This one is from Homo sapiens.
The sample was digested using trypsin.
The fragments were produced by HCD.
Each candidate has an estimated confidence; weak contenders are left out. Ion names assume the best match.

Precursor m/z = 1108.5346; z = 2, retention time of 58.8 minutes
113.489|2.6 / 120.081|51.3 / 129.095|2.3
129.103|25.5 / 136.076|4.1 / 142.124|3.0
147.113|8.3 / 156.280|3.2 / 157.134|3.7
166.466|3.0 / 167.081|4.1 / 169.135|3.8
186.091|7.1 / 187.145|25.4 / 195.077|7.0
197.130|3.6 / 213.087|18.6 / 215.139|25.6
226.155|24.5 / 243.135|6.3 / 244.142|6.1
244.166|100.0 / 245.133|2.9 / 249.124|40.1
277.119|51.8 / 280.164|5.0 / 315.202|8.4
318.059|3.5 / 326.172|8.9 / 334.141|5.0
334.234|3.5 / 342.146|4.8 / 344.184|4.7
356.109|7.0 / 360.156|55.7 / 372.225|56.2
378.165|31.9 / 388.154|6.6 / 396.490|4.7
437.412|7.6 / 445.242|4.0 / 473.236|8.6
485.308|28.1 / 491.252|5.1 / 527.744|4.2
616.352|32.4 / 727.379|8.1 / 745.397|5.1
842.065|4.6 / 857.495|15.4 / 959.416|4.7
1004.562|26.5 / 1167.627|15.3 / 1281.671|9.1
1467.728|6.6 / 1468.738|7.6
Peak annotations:
ion	m/z
y1	147.113
y2	244.166
y3	315.202
y4	372.225
y5	485.308
y6	616.352
y8	857.495
y9	1004.562
y10	1167.627
y11	1281.671
y13	1467.728
b2	277.119
b3	378.165
b4	491.252
y1-H2O	129.103
y2-H2O	226.155
y7-NH3	727.379
b3-H2O	360.156
b4-H2O	473.236
a2	249.124
int. TL-CO	187.145
int. TL-H2O	197.130
int. TL	215.139
int. LE	243.135
int. MI	245.133
int. ETL-H2O	326.172
int. ETL	344.184
imm F	120.081
imm Y	136.076
y13 iso1	1468.738
ID: FETLEEDANYFLQMIGAPK [near certain, 99%]
Formula: C101H150N22O32S
Calculated mass: 2215.0507 Da
Precursor error: +1.8 ppm
Intensity explained: 84%
From protein: Carbohydrate sulfotransferase 9 (CHST9, Q7L1S5)
Order taken from the database: F1-E2, D7-A8, L12-Q13